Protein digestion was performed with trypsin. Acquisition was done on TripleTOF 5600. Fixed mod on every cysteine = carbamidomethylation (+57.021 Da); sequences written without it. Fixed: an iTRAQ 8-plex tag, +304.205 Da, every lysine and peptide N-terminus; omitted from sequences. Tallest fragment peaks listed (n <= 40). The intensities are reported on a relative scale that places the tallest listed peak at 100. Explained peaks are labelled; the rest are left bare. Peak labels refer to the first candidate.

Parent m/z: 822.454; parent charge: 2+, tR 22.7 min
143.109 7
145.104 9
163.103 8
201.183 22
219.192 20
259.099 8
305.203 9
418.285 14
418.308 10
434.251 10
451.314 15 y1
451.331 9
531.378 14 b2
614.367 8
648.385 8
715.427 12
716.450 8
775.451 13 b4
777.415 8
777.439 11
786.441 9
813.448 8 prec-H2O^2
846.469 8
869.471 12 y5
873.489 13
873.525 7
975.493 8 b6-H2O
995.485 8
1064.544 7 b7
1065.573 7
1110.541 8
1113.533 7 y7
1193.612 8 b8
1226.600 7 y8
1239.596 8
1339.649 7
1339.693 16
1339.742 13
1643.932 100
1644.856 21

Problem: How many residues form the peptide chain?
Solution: Length: 9 residues.

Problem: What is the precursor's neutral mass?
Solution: 1642.893 Da; that is (m/z − 1.00728) times 2.

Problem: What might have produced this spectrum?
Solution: LLEDSMAEK [99%]

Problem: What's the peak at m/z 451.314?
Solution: The ion y1 gives the peak at m/z 451.314; it corresponds to the last residue (K), charge 1+.

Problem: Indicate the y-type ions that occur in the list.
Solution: y1, y5, y7 and y8.

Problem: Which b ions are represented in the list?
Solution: b2, b4, b7 and b8.